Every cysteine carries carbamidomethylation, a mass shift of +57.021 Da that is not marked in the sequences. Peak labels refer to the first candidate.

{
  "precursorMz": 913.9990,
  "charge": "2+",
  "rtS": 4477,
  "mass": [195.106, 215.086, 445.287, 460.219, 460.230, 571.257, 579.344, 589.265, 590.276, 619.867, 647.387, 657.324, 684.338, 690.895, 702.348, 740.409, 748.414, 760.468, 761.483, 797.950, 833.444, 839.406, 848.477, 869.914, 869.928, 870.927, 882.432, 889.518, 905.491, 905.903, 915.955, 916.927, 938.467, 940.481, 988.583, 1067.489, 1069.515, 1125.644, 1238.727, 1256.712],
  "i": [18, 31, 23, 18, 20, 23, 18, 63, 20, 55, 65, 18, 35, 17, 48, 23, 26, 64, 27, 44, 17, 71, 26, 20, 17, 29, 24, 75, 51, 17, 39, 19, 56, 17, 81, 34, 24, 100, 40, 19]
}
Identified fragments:
ion	m/z
b2-H2O	215.086
b4	460.219
b5-H2O	571.257
b5	589.265
y10 2+	619.867
y5	647.387
b6-H2O	684.338
b6	702.348
y12 2+	748.414
y6	760.468
y13 2+	797.950
b7	839.406
y14 2+	848.477
y7	889.518
precursor-NH3 2+	905.491
b8	938.467
y8	988.583
y9	1125.644
y10	1238.727
Best match: MTVQELHVELPYVIR 99%
Modifications: none; Precursor mass error: +4.1 ppm; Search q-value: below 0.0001; Precursor neutral mass: 1825.983 Da

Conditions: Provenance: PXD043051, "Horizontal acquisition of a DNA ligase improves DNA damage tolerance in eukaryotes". Sample source (organism): Adineta vaga. Soluble protein extraction by Dounce lysis, dialysis, FASP tryptic digestion, nanoUHPLC (C18 25 cm) on timsTOF Pro (Bruker) nanoLC-MS/MS. Experimental condition: material: whole animal soluble protein extract. Cleavage enzyme: trypsin. Data acquired on timsTOF Pro.